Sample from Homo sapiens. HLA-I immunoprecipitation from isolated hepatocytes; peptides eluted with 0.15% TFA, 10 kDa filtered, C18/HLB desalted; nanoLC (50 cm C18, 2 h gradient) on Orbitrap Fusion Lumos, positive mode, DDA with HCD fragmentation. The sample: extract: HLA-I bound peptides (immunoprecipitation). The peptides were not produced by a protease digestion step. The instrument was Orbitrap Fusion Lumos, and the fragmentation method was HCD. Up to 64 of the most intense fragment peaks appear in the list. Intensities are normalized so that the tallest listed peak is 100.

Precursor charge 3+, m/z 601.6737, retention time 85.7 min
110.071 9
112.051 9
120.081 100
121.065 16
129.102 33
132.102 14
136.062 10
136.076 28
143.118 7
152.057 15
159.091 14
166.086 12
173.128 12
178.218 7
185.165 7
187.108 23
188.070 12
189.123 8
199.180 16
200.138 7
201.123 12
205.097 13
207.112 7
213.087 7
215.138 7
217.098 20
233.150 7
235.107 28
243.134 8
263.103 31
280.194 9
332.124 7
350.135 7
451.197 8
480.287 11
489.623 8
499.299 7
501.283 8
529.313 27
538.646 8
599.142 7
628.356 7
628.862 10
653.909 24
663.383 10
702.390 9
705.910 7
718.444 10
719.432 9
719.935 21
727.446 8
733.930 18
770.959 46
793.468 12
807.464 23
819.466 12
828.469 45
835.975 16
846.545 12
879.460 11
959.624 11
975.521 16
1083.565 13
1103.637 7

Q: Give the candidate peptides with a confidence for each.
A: FDSFFSLIKKGKATTI
P(correct): 0.99

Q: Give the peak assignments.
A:
- F immonium, 120.081
- y14^2, 770.959
- y15^2, 828.469
- b2, 263.103
- a2, 235.107
- y12^2, 653.909
- y1, 132.102
- y8, 846.545
- y15-18^2, 819.466
- y9, 959.624
- y7, 718.444
- y13^2, 727.446
- y2-18, 215.138
- b3, 350.135
- b3-18, 332.124
- y2, 233.150

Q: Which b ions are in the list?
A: b2 and b3.

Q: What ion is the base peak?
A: m/z 120.081: F immonium, the immonium ion of phenylalanine.

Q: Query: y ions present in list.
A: y1, y2, y7, y8, y9, y12, y13, y14 and y15.

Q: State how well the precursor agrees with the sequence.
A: The theoretical value, m/z 601.6732, yields a relative error of +0.8 ppm.